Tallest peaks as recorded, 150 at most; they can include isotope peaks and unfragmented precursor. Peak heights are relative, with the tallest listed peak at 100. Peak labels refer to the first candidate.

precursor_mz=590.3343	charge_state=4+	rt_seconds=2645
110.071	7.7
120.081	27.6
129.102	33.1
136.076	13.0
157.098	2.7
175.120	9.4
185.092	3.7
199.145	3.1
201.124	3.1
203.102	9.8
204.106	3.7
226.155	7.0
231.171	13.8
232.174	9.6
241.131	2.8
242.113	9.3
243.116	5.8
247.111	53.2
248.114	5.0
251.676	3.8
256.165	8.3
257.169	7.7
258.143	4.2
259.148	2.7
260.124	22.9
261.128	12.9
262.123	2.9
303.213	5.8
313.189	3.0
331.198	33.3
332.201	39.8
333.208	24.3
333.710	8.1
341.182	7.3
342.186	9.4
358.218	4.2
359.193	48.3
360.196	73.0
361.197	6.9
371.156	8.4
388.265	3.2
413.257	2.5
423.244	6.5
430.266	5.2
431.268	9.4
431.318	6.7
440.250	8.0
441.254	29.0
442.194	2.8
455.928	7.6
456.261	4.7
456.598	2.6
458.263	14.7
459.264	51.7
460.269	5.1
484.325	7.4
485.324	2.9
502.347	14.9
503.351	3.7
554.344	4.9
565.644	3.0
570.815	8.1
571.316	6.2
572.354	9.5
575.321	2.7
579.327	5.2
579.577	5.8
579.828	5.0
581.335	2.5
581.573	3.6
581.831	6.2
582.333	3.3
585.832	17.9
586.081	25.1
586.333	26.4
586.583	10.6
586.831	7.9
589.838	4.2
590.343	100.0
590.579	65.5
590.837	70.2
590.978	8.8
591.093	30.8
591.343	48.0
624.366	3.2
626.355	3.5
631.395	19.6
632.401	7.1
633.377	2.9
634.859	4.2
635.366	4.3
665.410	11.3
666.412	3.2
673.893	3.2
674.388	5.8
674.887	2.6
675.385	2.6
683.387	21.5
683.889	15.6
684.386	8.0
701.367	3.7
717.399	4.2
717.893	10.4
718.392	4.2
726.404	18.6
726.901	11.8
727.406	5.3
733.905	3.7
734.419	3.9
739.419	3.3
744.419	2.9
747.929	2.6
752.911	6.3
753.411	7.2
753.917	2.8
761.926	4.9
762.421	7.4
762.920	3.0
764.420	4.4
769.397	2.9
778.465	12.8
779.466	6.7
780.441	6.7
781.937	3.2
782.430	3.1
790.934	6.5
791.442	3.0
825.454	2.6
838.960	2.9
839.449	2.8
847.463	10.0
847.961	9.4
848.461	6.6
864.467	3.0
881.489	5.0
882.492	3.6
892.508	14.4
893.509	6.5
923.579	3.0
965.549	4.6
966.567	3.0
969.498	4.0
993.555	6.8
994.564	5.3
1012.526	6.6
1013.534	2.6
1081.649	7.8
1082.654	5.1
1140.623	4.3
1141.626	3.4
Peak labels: 175.120 -> y1 +R, 303.213 -> y2 +K, 431.318 -> y3 +K, 502.347 -> y4 +A, 251.676 -> y4++, 665.410 -> y5 +Y, 780.441 -> y6 +D, 881.489 -> y7 +T, 441.254 -> y7++, 1012.526 -> y8 +M, 1140.623 -> y9 +K, 570.815 -> y9++, 634.859 -> y10++ +K, 683.387 -> y11++ +P, 455.928 -> y11+++, 733.905 -> y12++ +T, 790.934 -> y13++ +N, 864.467 -> y14++ +F, 484.325 -> b4, 631.395 -> b5 +F, 778.465 -> b6 +F, 892.508 -> b7 +N, 993.555 -> b8 +T, 673.893 -> b11++ +PKK, 739.419 -> b12++ +M, 847.463 -> b14++ +TD, 762.421 -> y6-H2O, 626.355 -> y10-NH3++, 674.388 -> y11-H2O++, 781.937 -> y13-H2O++, 241.131 -> b2-NH3, 838.960 -> b14-NH3++, 585.832 -> precursor-H2O++++, 586.081 -> precursor-NH3++++, 701.367 -> int PKKMTD, 120.081 -> imm F, 136.076 -> imm Y, 456.261 -> y11+++ isotope, 456.598 -> y11+++ 2nd isotope, 485.324 -> b4 isotope, 503.351 -> y4 isotope, 571.316 -> y9++ isotope, 586.333 -> precursor-NH3++++ isotope, 586.583 -> precursor-NH3++++ 2nd isotope, 586.831 -> precursor-NH3++++ 3rd isotope, 632.401 -> b5 isotope, 635.366 -> y10++ isotope, 666.412 -> y5 isotope, 674.887 -> y11-H2O++ isotope, 675.385 -> y11-H2O++ 2nd isotope, 683.889 -> y11++ isotope, 684.386 -> y11++ 2nd isotope, 779.466 -> b6 isotope, 791.442 -> y13++ isotope, 847.961 -> b14++ isotope, 848.461 -> b14++ 2nd isotope, 882.492 -> y7 isotope, 893.509 -> b7 isotope, 994.564 -> b8 isotope, 1013.534 -> y8 isotope, 1141.626 -> y9 isotope
Top hit: TRILFFNTPKKMTDYAKKR
Confidence in the match: firm, 99%
PTMs: none; Molecular formula: C108H176N30O27S; Calculated mass: 2357.3042 Da; Mass error: +1.7 ppm; Bonds covered: 15 of 18; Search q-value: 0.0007; From protein: 26S proteasome non-ATPase regulatory subunit 8 (PSMD8, P48556); Protein positions: 288-306; Species: Homo sapiens; Observed mass: 2357.308 Da

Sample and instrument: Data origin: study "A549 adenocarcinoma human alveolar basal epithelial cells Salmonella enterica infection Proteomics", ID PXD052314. Organisms in this study: Escherichia coli and Homo sapiens. The sample: strain: A549; material: cells. Was there a digestion step? No, the peptides were measured without protease treatment. Setup: Orbitrap Exploris 480, HCD.